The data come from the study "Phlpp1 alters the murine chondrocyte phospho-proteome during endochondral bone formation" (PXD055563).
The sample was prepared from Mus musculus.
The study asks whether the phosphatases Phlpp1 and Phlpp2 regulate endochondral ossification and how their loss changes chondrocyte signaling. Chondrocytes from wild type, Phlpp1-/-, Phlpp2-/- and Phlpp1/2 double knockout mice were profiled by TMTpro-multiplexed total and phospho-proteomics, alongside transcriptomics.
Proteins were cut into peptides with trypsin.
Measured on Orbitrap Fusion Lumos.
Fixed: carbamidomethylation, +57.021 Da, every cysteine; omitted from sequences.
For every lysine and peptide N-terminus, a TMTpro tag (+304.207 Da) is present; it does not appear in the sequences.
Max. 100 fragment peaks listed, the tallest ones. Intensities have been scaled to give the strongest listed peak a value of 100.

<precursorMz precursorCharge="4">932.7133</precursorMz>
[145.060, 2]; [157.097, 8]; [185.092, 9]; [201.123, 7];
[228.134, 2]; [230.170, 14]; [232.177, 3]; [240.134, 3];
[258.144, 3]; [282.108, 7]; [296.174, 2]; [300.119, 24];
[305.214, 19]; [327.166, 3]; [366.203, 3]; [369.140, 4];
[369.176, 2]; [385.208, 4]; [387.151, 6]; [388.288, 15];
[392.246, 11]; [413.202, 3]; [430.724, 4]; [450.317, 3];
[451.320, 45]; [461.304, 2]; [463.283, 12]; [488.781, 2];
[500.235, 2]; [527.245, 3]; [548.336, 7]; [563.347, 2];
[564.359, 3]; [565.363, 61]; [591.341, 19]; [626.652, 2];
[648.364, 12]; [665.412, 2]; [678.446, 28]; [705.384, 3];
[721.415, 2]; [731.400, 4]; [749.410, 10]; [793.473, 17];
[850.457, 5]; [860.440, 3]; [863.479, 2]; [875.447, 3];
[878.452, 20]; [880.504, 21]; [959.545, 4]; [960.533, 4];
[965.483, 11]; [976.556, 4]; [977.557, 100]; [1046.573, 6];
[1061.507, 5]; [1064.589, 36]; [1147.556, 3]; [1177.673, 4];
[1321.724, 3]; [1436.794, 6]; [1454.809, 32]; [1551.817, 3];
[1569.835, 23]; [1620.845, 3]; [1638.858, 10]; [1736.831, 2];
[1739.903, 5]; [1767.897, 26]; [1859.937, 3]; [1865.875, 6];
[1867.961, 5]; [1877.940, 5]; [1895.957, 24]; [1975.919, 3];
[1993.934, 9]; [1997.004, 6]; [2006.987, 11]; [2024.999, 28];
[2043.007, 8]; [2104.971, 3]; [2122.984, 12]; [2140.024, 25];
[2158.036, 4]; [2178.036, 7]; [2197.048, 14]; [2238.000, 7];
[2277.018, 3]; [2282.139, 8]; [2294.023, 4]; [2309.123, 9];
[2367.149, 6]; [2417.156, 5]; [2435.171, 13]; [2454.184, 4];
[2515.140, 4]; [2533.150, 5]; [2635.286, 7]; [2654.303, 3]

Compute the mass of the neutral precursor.
3726.824 Da. Working: subtract the proton mass 1.00728 from the m/z, then multiply by 4.

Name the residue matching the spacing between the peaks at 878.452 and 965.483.
With a residue mass of 87.032, serine (S) matches the gap of 87.031.

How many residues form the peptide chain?
Residues: 27.

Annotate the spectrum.
y1 at 451.320, y2 at 565.363, y3 at 678.446, y4 at 793.473, y5 at 880.504, y6 at 977.557, y7 at 1064.589, y8 at 1177.673, y10 at 1321.724, b1 at 392.246, b2 at 463.283, b3 at 591.341, b4 at 648.364, b5 at 749.410, b6 at 878.452, b7 at 965.483, b9 at 1454.809, b10 at 1569.835, b11 at 1736.831, b12 at 1865.875, b13 at 1993.934, b14 at 2122.984, b16 at 2294.023, y2-NH3 at 548.336, y5-NH3 at 863.479, y6-H2O at 959.545, y6-NH3 at 960.533, y7-H2O at 1046.573, b5-H2O at 731.400, b6-H2O at 860.440, b9-H2O at 1436.794, b10-H2O at 1551.817, b11-H3PO4 at 1638.858, b12-H3PO4 at 1767.897, b13-H3PO4 at 1895.957, b13-H2O at 1975.919, b14-H3PO4 at 2024.999, b14-H2O at 2104.971, b16-NH3 at 2277.018, b19-H2O at 2533.150, a3 at 563.347, a5 at 721.415, a6 at 850.457, SG internal at 145.060, SP-CO internal at 157.097, SP internal at 185.092, SL internal at 201.123, LN internal at 228.134, LGS-H2O internal at 240.134, LGS internal at 258.144, PSD-H2O internal at 282.108, PSD internal at 300.119, EQE-H2O internal at 369.140, SLSP internal at 385.208, EQE internal at 387.151, PSDL internal at 413.202, PSDLN internal at 527.245, cleaved tag at 305.214

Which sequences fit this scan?
SAQGTESGKDS(ph)EQENGLGSLSPSDLNK
Match probability: 99%
Could also be: none found

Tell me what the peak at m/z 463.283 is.
Ion: b2. m/z: 463.283. Corresponds to the first 2 residues (SA), charge 1+.

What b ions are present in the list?
b1, b2, b3, b4, b5, b6, b7, b9, b10, b11, b12, b13, b14 and b16.

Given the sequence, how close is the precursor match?
m/z (calc) = 932.7175; error = -4.5 ppm.